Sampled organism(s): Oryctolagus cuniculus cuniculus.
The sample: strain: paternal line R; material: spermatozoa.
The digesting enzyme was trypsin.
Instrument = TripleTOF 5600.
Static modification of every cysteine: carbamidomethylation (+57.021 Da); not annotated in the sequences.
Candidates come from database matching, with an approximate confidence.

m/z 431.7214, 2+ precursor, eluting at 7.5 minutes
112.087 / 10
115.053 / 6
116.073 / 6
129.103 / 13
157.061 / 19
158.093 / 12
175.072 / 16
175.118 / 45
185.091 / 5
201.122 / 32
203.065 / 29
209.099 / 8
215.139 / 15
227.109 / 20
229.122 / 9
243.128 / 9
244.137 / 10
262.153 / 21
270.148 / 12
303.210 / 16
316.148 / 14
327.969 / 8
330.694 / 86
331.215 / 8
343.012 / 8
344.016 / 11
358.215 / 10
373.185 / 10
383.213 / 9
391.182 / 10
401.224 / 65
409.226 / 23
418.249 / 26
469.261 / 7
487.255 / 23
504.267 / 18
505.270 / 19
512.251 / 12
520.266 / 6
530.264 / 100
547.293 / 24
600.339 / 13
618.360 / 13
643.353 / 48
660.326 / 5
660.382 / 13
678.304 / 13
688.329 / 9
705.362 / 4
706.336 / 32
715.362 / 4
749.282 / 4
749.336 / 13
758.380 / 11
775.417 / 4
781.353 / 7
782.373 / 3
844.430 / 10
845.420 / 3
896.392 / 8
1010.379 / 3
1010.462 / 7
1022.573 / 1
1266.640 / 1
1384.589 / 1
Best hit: SDLESRR
Chance of being right: 99%
Share of listed intensity explained: 51%
Bond coverage: 6 of 6
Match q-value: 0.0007
Peak identities:
530.26 y4-NH3
330.69 y5^2+
401.22 y3-NH3
643.35 y5-NH3
175.12 y1
203.07 b2
418.25 y3
547.29 y4
175.07 a2
316.15 b3
660.38 y5
158.09 y1-NH3
758.38 y6-NH3
112.09 imm. R-NH3
244.14 SR internal
688.33 b6
331.22 y2
660.33 a6
775.42 y6